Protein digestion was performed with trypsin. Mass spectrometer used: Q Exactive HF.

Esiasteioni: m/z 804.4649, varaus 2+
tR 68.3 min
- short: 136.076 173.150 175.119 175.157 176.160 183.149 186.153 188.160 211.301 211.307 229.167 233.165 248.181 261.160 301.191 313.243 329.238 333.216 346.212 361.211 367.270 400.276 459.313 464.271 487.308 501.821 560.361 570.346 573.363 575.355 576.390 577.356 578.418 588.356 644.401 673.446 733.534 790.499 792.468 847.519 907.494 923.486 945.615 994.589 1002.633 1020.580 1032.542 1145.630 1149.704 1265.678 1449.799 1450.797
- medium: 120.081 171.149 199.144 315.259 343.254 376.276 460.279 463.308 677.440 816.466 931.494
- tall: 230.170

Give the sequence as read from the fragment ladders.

Precursor at m/z 804.4649 and 2+, hence neutral mass 1606.915 Da.

The y series is read from the C-terminus and starts from water plus a proton (19.018):
y1 376.276: +357.258 = K(+229.16)
y2 463.308: +87.032 = S
y3 576.390: +113.082 = L/I
y4 677.440: +101.050 = T
y5 792.468: +115.028 = D
y6 907.494: +115.026 = D
y7 1020.580: +113.086 = L/I
y(n) 1265.678: +245.098 = perhaps M + N (order unknown)
Whole peptide (MH+) minus the last y ion: 342.24 = L/I with the terminal +229.16

Start at 1.007 (a proton) and follow the b series from the N-terminus:
b1 343.254: +342.247 = L/I with the terminal +229.16
b2 400.276: +57.022 = G
b3 487.308: +87.032 = S
b4 588.356: +101.048 = T
b6 816.466: +228.110 = perhaps D + L/I, or E + V, or M + P (order unknown)
b7 931.494: +115.028 = D
b8 1032.542: +101.048 = T
b9 1145.630: +113.088 = L/I
From the last b ion to the whole peptide (MH+, less water): 444.28 = perhaps K(+229.16) + S (order unknown)

The matched peptide reads (tmt)-IGSTIDDTISK(tmt) and has a calculated mass of 1606.918 Da. The steps do not tell L from I, so the letters chosen there are not shown by the ladders.

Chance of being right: 0.99
Identified fragments: cleaved tag (230.170) | a1 (315.259) | b1 (343.254) | y1 (376.276) | b2 (400.276) | a3 (459.313) | y2 (463.308) | b3 (487.308) | a4 (560.361) | b4-H2O (570.346) | y3 (576.390) | b4 (588.356) | y4 (677.440) | y5 (792.468) | b6 (816.466) | y6 (907.494) | b7 (931.494) | y7 (1020.580) | b8 (1032.542) | b9 (1145.630) | y10 (1265.678)